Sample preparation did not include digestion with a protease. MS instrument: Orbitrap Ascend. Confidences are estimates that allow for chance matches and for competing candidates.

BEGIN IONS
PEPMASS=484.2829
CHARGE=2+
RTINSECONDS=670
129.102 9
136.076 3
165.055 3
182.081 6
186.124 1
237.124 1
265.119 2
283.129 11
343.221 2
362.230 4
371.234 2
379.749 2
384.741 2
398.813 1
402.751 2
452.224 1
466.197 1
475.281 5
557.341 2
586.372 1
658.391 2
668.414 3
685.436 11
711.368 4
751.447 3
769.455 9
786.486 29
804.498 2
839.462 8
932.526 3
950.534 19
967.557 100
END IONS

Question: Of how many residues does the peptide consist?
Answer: It contains 8 residues.

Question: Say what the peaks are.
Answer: {"182.081": "y1", "283.129": "y2", "711.368": "y6", "839.462": "y7", "586.372": "b5", "685.436": "b6", "343.221": "b6++", "786.486": "b7", "265.119": "y2-H2O", "668.414": "b6-NH3", "769.455": "b7-NH3", "384.741": "b7-H2O++", "475.281": "parent-H2O++", "967.557": "parent", "136.076": "imm. Y"}

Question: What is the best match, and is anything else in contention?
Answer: KKKNSVTY
Confidence: 99%

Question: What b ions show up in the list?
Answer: b5, b6 and b7.

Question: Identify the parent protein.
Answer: IQ motif and SEC7 domain-containing protein 1 (IQSEC1, Q6DN90), residues 793 to 800.